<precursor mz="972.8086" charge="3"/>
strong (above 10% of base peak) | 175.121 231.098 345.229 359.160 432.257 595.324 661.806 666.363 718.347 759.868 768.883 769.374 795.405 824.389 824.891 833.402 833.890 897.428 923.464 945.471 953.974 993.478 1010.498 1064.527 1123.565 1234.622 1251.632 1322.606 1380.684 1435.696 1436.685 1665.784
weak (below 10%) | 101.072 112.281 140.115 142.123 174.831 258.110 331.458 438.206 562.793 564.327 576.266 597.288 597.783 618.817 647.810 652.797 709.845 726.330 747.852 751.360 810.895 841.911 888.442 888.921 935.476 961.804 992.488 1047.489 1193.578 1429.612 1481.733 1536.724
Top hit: NGPNGERPLEEELTEQLSQEAYSGIR (prob. 99%)
Modifications: none
Elemental formula: C122H194N36O47
Calculated monoisotopic mass: 2915.3897 Da
Precursor mass error: +4.9 ppm
Bond coverage: 16 of 25
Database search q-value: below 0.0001
Taxon: Acididesulfobacillus acetoxydans
Order taken from the database: N1-L9, G24-I25
What each peak is: 101.072 = imm. Q, 175.121 = y1, 231.098 = internal-TE, 258.110 = internal-EQ, 345.229 = y3, 359.160 = internal-TEQ, 432.257 = y4, 595.324 = y5, 597.288 = b11^2, 652.797 = b12-H2O^2, 661.806 = b12^2, 666.363 = y6, 709.845 = b13-NH3^2, 718.347 = b13^2, 759.868 = b14-H2O^2, 768.883 = b14^2, 795.405 = y7, 824.389 = b15-H2O^2, 824.891 = b15-NH3^2, 833.402 = b15^2, 888.921 = b16-NH3^2, 897.428 = b16^2, 923.464 = y8, 935.476 = b9, 953.974 = b17^2, 992.488 = y9-H2O, 993.478 = y9-NH3, 1010.498 = y9, 1047.489 = b10-NH3, 1064.527 = b10, 1123.565 = y10, 1193.578 = b11, 1234.622 = y11-NH3, 1251.632 = y11, 1322.606 = b12, 1380.684 = y12, 1435.696 = b13, 1481.733 = y13, 1536.724 = b14, 1665.784 = b15

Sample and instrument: Taxonomy: Acididesulfobacillus acetoxydans. The proteins were cleaved with trypsin. Which instrument and fragmentation? Orbitrap Exploris 480 and HCD.